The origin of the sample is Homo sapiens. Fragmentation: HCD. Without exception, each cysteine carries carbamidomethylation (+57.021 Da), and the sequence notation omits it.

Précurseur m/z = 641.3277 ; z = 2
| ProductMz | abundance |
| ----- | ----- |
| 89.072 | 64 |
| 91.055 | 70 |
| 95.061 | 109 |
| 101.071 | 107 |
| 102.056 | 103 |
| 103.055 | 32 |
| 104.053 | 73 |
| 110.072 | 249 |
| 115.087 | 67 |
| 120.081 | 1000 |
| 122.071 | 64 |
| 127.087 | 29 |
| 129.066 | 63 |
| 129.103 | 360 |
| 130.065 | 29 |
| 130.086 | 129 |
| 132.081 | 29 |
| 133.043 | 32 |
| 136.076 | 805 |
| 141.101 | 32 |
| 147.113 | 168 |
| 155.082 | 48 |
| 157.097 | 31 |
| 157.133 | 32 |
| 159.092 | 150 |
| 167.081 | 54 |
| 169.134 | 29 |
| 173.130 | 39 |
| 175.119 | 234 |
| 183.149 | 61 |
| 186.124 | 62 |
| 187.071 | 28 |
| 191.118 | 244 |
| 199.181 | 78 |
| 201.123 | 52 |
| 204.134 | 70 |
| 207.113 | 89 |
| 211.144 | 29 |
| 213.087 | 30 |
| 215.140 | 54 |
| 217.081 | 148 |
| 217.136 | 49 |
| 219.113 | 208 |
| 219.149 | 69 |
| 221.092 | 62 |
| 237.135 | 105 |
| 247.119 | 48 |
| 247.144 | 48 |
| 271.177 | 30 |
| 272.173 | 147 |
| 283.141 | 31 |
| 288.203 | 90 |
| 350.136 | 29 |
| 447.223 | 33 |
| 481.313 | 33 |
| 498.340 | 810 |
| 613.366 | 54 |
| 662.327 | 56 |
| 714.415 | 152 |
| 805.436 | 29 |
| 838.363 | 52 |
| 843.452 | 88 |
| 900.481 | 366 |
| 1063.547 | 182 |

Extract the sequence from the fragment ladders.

The uncharged mass of the precursor at m/z 641.3277 (2+) is 1280.641 Da.

y ladder, starting at 19.018 for water plus a proton, read from the C-terminus:
y1 175.119: +156.101 = R
y2 288.203: +113.084 = L/I
y4 498.340: +210.137 = possibly L/I + P (order not shown)
y5 613.366: +115.026 = D
y6 714.415: +101.049 = T
y7 843.452: +129.037 = E
y8 900.481: +57.029 = G
y9 1063.547: +163.066 = Y
Delta (MH+ - last y): 218.10 = possibly A + F (order not shown)

Sequence with mass gaps: <gap 218.10>YGETD<gap 210.137>LR. Leu and Ile weigh the same, so both are written L.

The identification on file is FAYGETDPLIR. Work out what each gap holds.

FA accounts for the 218.10 gap (calc. 218.106).
PL accounts for the 210.137 gap (calc. 210.137).
The peptide's calculated mass is 1280.640 Da.

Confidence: confident, 99%
Annotated peaks: 102.056 is E immonium | 120.081 is F immonium | 136.076 is Y immonium | 175.119 is y1 | 183.149 is PL-CO internal | 187.071 is GE internal | 191.118 is a2 | 211.144 is PL internal | 213.087 is DP internal | 217.081 is TD internal | 219.113 is b2 | 221.092 is YG internal | 271.177 is y2-NH3 | 288.203 is y2 | 350.136 is YGE internal | 481.313 is y4-NH3 | 498.340 is y4 | 613.366 is y5 | 714.415 is y6 | 843.452 is y7 | 900.481 is y8 | 1063.547 is y9